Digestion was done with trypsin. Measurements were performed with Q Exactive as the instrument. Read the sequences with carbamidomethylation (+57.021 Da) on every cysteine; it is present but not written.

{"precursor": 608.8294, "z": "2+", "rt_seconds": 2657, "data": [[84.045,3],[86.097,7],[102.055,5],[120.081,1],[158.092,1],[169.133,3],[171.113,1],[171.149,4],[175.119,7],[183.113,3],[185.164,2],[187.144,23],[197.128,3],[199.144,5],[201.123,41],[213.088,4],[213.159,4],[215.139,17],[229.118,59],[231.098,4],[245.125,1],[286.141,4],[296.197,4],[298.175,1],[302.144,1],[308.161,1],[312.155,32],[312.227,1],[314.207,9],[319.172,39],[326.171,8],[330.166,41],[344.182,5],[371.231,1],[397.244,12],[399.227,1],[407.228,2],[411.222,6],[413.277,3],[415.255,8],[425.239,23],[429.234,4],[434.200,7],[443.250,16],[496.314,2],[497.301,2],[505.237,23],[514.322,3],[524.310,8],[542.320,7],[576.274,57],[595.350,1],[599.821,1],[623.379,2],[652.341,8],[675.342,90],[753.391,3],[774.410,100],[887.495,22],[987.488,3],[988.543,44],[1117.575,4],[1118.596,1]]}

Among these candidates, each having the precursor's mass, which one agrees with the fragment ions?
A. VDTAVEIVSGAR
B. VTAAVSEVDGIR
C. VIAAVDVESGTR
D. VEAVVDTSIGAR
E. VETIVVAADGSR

Select E (VETIVVAADGSR). Matching b and y ions: 2 for A, 3 for B, 3 for C, 5 for D and 14 for E.

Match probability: 99%
Peak identities: 84.045 imm(E-H2O), 86.097 imm(L/I), 102.055 imm(E), 158.092 y1-NH3, 171.113 VA internal, 171.149 VV-CO internal, 175.119 y1, 185.164 IV-CO internal, 187.144 TI-CO internal, 197.128 TI-H2O internal, 199.144 VV internal, 201.123 a2, 213.088 ET-H2O internal, 213.159 IV internal, 215.139 TI internal, 229.118 b2, 231.098 ET internal, 245.125 y2-NH3, 296.197 TIV-H2O internal, 302.144 y3-NH3, 312.155 b3-H2O, 312.227 IVV internal, 314.207 TIV internal, 319.172 y3, 326.171 ETI-H2O internal, 330.166 b3, 344.182 ETI internal, 413.277 TIVV internal, 415.255 a4, 425.239 b4-H2O, 434.200 y4, 443.250 b4, 505.237 y5, 514.322 a5, 524.310 b5-H2O, 542.320 b5, 576.274 y6, 599.821 precursor-H2O++, 623.379 b6-H2O, 675.342 y7, 774.410 y8, 887.495 y9, 988.543 y10, 1117.575 y11